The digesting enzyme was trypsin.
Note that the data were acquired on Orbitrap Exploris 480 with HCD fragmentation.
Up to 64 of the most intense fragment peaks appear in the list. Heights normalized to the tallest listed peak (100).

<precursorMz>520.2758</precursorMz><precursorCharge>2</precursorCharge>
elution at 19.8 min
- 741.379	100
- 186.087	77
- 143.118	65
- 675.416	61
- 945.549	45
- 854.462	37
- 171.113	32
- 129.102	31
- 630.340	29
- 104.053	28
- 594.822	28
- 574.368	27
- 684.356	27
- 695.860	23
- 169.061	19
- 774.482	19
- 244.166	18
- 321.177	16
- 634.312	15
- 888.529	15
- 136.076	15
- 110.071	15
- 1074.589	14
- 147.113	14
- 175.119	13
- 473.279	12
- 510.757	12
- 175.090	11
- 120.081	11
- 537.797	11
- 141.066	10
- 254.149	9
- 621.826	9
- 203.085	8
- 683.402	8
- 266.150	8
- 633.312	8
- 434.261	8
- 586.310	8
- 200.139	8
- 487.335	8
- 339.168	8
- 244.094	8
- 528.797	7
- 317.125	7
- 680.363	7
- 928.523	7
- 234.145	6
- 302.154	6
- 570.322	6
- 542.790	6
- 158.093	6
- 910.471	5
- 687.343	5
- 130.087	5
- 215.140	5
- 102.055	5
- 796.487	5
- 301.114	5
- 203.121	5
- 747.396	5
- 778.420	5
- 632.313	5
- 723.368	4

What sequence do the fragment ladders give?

Precursor (2+) at m/z 520.2758: neutral mass 1038.537 Da.

y ladder, read from the C-terminal end, beginning with water plus a proton (19.018):
y1 147.113: +128.095 = K
y2 234.145: +87.032 = S
y3 321.177: +87.032 = S
y4 434.261: +113.084 = L/I
y6 684.356: +250.095 = a gap, perhaps C + F, or S + Y
y7 741.379: +57.023 = G
y8 854.462: +113.083 = L/I
Taking the last y ion from MH+ leaves 185.08 = a gap, perhaps A + N, or G + Q

Putting the steps together: <gap 185.08>LG<gap 250.095>LSSK. This is not a full sequence. I and L are not distinguished.

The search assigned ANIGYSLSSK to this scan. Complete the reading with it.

Gap 185.08 -> AN (185.080)
Gap 250.095 -> YS (250.095)
Its calculated mass is 1038.535 Da, and the precursor gives 1038.537.

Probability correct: 0.99
Peak assignments: 147.11 is y1, 234.15 is y2, 321.18 is y3, 434.26 is y4, 684.36 is y6, 741.38 is y7, 854.46 is y8, 186.09 is b2, 129.10 is y1-H2O, 130.09 is y1-NH3, 723.37 is y7-H2O, 169.06 is b2-NH3, 339.17 is b4-NH3, 158.09 is a2, 136.08 is Y immonium
Looks chimeric with: AVMANEGNVTSALKR [z=3] - 171.11 is b2, 175.12 is y1, 302.15 is b3, 487.34 is y4, 574.37 is y5, 675.42 is y6, 774.48 is y7, 888.53 is y8, 945.55 is y9, 1074.59 is y10